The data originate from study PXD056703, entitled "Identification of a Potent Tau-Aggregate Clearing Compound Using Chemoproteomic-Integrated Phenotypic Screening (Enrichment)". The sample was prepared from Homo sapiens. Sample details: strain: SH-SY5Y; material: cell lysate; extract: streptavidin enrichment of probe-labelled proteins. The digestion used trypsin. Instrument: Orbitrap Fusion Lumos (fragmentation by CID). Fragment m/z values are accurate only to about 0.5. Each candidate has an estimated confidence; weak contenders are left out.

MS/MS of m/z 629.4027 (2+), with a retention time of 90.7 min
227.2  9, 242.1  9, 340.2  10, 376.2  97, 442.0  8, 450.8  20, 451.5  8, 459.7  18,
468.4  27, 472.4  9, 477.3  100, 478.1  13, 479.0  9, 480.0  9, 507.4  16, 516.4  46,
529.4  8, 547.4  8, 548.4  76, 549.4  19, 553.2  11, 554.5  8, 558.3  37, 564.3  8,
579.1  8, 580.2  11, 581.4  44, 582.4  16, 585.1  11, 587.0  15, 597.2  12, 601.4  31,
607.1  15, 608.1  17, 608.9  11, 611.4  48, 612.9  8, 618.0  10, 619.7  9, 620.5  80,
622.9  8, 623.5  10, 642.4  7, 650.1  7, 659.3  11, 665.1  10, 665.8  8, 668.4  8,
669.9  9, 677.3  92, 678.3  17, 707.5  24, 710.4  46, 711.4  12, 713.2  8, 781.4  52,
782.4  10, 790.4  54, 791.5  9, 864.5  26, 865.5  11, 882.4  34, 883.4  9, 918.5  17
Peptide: LLLQLEATK[TMT6plex]
ID confidence: 0.99
Molecular formula: C55[13C]4H105N12[15N]O16
Precursor error: +0.1 ppm
Matched intensity: 67%
Backbone bonds with an ion: 7 of 8
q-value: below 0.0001
Protein match: Dynactin subunit 2 (DCTN2, Q13561)
Matched peaks: y1 376.2, y2 477.3, y3 548.4, y4 677.3, y5 790.4, y6 918.5, y6++ 459.7, y7++ 516.4, b2 227.2, b3 340.2, b4 468.4, b5 581.4, b6 710.4, b7 781.4, b8 882.4, b5-NH3 564.3, b8-H2O 864.5, precursor-H2O++ 620.5, y2 isotope 478.1, y3 isotope 549.4, b5 isotope 582.4, y4 isotope 678.3, b6 isotope 711.4, b7 isotope 782.4, y5 isotope 791.5, b8-H2O isotope 865.5, b8 isotope 883.4